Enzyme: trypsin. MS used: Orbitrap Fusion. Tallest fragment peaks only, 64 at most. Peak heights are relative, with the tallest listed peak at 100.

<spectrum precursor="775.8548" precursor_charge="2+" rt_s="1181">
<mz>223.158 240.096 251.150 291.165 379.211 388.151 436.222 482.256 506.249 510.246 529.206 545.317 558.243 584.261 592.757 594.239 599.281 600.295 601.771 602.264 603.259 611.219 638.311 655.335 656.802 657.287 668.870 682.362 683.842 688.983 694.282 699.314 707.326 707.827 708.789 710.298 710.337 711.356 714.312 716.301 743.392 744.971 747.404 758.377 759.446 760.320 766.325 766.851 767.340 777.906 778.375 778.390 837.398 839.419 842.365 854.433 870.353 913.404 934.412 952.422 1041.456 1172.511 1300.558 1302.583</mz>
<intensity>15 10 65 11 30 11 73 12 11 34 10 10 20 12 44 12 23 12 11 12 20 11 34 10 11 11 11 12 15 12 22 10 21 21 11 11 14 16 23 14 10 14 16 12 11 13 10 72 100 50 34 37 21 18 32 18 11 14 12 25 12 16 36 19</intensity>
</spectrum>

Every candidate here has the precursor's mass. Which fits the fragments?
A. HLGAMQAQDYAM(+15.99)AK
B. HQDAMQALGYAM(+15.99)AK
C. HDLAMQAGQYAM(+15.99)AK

It is A, HLGAMQAQDYAM(+15.99)AK. Tally of matched b and y ions: 16 for A, 5 for B and 6 for C.

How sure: 99%
Peak identities:
- a2, 223.158
- b2, 251.150
- b4, 379.211
- y4, 436.222
- a5, 482.256
- b5, 510.246
- b10^2, 558.243
- y5, 599.281
- b6, 638.311
- b13-NH3^2, 694.282
- y13^2, 707.326
- y13^2 isotope, 707.827
- y6, 714.312
- precursor-H2O^2, 766.851
- precursor-NH3^2, 767.340
- b8, 837.398
- y7, 842.365
- y8, 913.404
- b9-H2O, 934.412
- b9, 952.422
- y9, 1041.456
- y10, 1172.511
- y12, 1300.558